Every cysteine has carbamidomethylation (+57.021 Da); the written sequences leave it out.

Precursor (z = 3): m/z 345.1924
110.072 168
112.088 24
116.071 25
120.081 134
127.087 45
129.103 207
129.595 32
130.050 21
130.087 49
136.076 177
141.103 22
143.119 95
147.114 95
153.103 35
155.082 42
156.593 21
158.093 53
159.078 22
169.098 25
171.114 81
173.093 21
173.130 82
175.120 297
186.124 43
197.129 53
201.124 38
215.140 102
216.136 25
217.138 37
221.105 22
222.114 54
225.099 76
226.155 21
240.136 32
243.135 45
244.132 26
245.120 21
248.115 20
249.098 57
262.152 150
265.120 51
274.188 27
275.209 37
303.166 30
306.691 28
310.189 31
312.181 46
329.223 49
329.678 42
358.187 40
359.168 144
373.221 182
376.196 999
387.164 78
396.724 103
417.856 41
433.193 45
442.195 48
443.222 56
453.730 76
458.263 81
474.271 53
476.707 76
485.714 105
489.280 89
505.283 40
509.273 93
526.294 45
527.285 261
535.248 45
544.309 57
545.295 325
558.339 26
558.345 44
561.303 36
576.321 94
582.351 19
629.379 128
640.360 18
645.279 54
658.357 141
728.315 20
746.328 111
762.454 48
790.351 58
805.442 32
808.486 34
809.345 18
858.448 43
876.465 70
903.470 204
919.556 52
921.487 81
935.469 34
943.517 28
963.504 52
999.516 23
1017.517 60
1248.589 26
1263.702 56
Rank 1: KSLESINSR (confident)
Chemical formula: C42H76N14O16; Precursor error: -1.0 ppm; Share of listed intensity explained: 33%; Bonds covered: 7 of 8; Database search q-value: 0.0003; Organism: Homo sapiens; Order taken from the database: K1-S2
Peak assignments:
  175.12 y1
  262.15 y2
  376.20 y3
  489.28 y4
  216.14 b2
  329.22 b3
  458.26 b4
  545.30 b5
  158.09 y1-NH3
  358.19 y3-H2O
  359.17 y3-NH3
  527.29 b5-H2O
  112.09 immonium R-NH3

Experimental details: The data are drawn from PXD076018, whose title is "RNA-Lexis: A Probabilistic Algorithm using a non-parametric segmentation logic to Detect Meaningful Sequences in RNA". The sample was obtained from Homo sapiens. The enzyme used for digestion was trypsin. Source instrument: Orbitrap Exploris 480. Note that fragments of known charge are reported as if singly charged.